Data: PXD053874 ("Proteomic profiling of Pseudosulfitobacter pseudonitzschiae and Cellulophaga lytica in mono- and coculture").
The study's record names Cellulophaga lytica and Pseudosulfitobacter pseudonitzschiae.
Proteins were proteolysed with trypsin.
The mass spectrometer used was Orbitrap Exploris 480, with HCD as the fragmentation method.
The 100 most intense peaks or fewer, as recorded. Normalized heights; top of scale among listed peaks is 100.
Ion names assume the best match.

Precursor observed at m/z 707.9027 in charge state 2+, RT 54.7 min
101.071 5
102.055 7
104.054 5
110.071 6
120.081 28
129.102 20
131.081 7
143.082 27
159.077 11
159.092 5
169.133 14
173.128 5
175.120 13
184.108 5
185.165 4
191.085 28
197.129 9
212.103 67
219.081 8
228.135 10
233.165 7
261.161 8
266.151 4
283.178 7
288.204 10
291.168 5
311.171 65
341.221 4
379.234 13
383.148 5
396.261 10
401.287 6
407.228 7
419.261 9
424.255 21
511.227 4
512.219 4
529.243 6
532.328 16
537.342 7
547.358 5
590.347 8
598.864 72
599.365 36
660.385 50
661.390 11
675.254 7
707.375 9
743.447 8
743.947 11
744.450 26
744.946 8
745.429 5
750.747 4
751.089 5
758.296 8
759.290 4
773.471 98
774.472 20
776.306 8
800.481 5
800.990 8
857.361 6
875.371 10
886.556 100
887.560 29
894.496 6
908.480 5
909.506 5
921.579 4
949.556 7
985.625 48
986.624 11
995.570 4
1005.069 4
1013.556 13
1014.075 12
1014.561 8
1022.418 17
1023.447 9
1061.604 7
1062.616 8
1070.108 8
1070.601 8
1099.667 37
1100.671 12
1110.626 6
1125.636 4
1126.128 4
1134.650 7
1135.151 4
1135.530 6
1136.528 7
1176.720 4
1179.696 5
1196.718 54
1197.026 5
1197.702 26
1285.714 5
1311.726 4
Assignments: imm(Q) at 101.071; imm(M) at 104.054; y1 at 175.120; internal-PN-CO at 184.108; a2 at 191.085; internal-PN at 212.103; b2 at 219.081; y2 at 288.204; internal-PNV at 311.171; y3 at 401.287; internal-PNVL at 424.255; b5-NH3 at 512.219; b5 at 529.243; y4 at 532.328; internal-PNVLL at 537.342; y10-NH3 2+ at 590.347; y10 2+ at 598.864; y10 2+ 13C at 599.365; y5 at 660.385; y5 13C at 661.390; y6 at 773.471; y6 13C at 774.472; y7 at 886.556; y7 13C at 887.560; y8 at 985.625; y8 13C at 986.624; y9 at 1099.667; y9 13C at 1100.671; y10-NH3 at 1179.696; y10 at 1196.718
Peptide: SMPNVLLQMLLR
How sure: 99%
Modified residues: none
Elemental formula: C62H111N17O16S2
Calculated monoisotopic mass: 1413.7836 Da
Error: +5.1 ppm
Cleavages seen: 10 of 11
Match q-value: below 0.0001
From protein: Pyruvate carboxylase (Celly_0558, F0RAK0)
Location: 603-614
Organism: Cellulophaga lytica